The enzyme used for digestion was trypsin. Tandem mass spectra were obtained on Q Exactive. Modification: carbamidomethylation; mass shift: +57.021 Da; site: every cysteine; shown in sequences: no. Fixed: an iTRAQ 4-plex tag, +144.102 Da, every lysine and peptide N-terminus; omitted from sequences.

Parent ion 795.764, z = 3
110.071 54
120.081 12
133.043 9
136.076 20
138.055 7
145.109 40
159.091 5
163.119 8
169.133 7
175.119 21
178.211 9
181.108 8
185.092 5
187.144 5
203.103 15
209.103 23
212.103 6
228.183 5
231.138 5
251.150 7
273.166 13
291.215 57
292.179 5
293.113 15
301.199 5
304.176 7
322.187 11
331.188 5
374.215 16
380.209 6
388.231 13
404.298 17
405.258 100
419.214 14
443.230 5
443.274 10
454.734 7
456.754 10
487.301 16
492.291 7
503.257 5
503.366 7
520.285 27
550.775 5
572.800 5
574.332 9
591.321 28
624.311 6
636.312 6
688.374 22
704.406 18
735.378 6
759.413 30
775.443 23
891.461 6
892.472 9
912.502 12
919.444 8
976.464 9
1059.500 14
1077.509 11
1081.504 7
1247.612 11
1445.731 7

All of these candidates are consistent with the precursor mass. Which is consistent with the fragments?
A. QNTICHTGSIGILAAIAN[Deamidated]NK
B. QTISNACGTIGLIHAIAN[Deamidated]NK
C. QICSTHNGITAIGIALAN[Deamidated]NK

B (QTISNACGTIGLIHAIAN[Deamidated]NK). Compare the matched b and y ions: 8 for A, 18 for B and 8 for C.

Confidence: fairly high, 95%
Labelled peaks: immonium H = 110.071 | immonium C(cam) = 133.043 | whole tag = 145.109 | HA-28 internal = 181.108 | HA internal = 209.103 | IH internal = 251.150 | b_1 = 273.166 | y_1 = 291.215 | IHA internal = 322.187 | b_2 = 374.215 | y_2 = 405.258 | y_7(2+) = 456.754 | b_3 = 487.301 | y_3-17 = 503.257 | y_3 = 520.285 | b_4 = 574.332 | y_4 = 591.321 | b_5 = 688.374 | y_5 = 704.406 | b_6 = 759.413 | y_6 = 775.443 | y_7 = 912.502 | b_7 = 919.444 | b_8 = 976.464 | b_9-18 = 1059.500 | b_9 = 1077.509 | b_11 = 1247.612